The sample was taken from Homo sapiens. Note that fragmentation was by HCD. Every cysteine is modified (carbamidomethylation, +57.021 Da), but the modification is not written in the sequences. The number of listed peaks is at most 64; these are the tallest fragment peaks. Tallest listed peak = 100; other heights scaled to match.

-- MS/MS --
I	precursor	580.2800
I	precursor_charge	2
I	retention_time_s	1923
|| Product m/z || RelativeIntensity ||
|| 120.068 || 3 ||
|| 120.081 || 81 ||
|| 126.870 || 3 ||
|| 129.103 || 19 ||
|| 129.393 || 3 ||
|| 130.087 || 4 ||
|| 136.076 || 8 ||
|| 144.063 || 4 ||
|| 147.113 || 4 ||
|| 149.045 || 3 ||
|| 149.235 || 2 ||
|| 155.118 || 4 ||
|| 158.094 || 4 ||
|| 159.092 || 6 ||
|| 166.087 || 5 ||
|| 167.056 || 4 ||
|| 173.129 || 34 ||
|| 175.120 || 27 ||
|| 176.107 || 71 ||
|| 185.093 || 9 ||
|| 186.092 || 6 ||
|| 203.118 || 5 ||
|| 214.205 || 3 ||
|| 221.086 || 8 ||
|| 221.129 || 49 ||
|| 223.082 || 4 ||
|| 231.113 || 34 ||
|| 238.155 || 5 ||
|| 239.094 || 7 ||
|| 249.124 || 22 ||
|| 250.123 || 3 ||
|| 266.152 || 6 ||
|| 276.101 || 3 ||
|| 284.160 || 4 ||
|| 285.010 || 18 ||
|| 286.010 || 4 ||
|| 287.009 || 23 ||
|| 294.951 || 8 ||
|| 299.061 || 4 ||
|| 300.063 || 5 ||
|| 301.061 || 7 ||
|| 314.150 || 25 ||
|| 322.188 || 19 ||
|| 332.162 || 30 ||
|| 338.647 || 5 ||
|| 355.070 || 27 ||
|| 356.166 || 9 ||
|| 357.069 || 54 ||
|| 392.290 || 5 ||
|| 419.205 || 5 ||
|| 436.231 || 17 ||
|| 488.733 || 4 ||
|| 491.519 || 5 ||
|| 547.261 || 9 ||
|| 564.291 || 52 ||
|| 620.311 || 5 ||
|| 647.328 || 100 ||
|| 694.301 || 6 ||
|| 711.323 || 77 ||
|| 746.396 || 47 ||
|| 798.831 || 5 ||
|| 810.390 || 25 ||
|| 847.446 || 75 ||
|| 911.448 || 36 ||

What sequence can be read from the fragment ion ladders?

Precursor m/z = 580.2800, charge = 2+, neutral mass = 1158.545 Da.

y-ion ladder, read starting at the C-terminus, from H2O plus a proton (19.018):
y1 175.120: +156.102 = R
y2 322.188: +147.068 = F
y3 436.231: +114.043 = N
y4 564.291: +128.060 = Q
y5 711.323: +147.032 = M(+15.99)
y6 810.390: +99.067 = V
y7 911.448: +101.058 = T
Last y ion to MH+: 248.10 = a gap, perhaps F + T

Combined: <248.10>TVM(+15.99)QNFR. These steps give only the mass of each gap.

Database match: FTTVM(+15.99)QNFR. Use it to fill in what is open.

FT accounts for the 248.10 gap (calc. 248.116).
Whole peptide: calculated 1158.549 Da, measured 1158.545.

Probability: 99%
Fragment ions:
120.081 → Imm-F
158.094 → y(1)-NH3
175.120 → y(1)
221.129 → a(2)
231.113 → b(2)-H2O
249.124 → b(2)
276.101 → internal M(+15.99)Q
322.188 → y(2)
332.162 → b(3)-H2O
356.166 → y(5)(2+)
419.205 → y(3)-NH3
436.231 → y(3)
547.261 → y(4)-NH3
564.291 → y(4)
647.328 → y(5)-CH4SO
694.301 → y(5)-NH3
711.323 → y(5)
746.396 → y(6)-CH4SO
810.390 → y(6)
847.446 → y(7)-CH4SO
911.448 → y(7)